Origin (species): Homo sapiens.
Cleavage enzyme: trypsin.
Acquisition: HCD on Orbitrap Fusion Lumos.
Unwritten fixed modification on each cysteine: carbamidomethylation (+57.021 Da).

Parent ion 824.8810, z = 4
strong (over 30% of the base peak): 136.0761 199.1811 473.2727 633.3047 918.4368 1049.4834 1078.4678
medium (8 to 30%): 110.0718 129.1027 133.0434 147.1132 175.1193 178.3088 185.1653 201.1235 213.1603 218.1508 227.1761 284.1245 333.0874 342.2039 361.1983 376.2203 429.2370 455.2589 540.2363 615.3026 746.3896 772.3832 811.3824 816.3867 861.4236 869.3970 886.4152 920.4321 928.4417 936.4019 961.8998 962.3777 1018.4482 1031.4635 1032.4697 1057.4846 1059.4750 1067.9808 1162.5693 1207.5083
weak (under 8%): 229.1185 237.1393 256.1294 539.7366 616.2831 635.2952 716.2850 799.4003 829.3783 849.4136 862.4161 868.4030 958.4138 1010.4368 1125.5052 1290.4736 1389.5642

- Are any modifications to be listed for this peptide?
  No, there is none to report.

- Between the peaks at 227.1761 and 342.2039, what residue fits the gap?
  The two peaks differ by 115.0278; this matches aspartate (D), residue mass 115.0269.

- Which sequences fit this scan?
  ILDSVEDNYIVLNKDDNEECGDICPGTAK
How sure: confident

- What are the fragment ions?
  129.1027: y(1)-H2O; 133.0434: immonium C(cam); 136.0761: immonium Y; 147.1132: y(1); 185.1653: int IV-CO; 199.1811: a(2); 201.1235: y(2)-NH3; 213.1603: int IV; 218.1508: y(2); 227.1761: b(2); 229.1185: int LD; 237.1393: y(5)(2+); 256.1294: int PGT; 333.0874: int CGD; 342.2039: b(3); 376.2203: y(4); 429.2370: b(4); 455.2589: y(5)-H2O; 473.2727: y(5); 539.7366: y(10)(2+); 540.2363: y(10)(2+) iso1; 616.2831: y(6)-NH3; 633.3047: y(6); 746.3896: y(7); 772.3832: b(7); 861.4236: y(8); 868.4030: b(8)-H2O; 869.3970: b(8)-NH3; 886.4152: b(8); 918.4368: y(9); 961.8998: y(17)(2+); 1018.4482: y(18)(2+); 1031.4635: b(9)-H2O; 1049.4834: b(9); 1067.9808: y(19)(2+); 1078.4678: y(10); 1162.5693: b(10); 1207.5083: y(11)